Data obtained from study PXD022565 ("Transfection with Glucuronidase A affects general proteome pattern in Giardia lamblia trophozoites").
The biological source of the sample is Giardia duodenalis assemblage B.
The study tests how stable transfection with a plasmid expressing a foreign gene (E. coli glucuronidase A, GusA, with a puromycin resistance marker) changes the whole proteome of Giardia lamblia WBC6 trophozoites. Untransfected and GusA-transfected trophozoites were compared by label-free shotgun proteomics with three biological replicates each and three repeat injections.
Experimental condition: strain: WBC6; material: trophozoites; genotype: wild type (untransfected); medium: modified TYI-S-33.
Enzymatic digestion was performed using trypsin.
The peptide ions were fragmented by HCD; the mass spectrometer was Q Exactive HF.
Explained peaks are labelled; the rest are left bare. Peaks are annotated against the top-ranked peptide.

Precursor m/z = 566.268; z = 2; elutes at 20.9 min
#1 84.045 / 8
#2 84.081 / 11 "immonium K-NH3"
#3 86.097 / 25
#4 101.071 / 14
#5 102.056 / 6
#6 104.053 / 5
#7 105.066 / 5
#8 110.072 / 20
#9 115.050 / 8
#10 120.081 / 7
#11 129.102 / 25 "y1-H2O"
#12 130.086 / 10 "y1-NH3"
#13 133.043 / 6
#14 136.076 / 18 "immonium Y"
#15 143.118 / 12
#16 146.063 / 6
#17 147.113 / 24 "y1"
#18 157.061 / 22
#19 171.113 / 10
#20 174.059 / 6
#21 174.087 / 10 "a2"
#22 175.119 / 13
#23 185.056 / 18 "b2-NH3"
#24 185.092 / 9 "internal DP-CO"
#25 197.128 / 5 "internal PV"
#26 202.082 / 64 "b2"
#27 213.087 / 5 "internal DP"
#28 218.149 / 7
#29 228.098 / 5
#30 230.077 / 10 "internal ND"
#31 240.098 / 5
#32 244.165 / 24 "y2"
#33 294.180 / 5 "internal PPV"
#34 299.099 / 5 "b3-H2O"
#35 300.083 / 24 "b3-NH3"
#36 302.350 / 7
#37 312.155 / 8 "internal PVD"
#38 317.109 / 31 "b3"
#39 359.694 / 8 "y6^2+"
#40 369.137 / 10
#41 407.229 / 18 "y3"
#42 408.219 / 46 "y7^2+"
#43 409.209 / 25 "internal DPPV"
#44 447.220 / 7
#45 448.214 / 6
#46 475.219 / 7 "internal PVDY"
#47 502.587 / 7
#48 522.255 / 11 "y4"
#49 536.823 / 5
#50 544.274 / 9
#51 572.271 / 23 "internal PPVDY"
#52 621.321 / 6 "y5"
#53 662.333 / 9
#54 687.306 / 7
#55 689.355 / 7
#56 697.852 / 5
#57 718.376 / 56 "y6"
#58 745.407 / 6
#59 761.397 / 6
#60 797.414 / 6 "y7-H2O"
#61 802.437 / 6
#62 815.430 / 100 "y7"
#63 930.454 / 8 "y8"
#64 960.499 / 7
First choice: SNDPPVDYPK
Probability: 99%
Alternatives: nothing close
Mods: none
Molecular formula: C50H74N12O18
Monoisotopic mass: 1130.5244 Da
Intensity explained: 68%
Bonds covered: 8 of 9
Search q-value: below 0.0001
Residues whose order the peaks leave open: S1-N2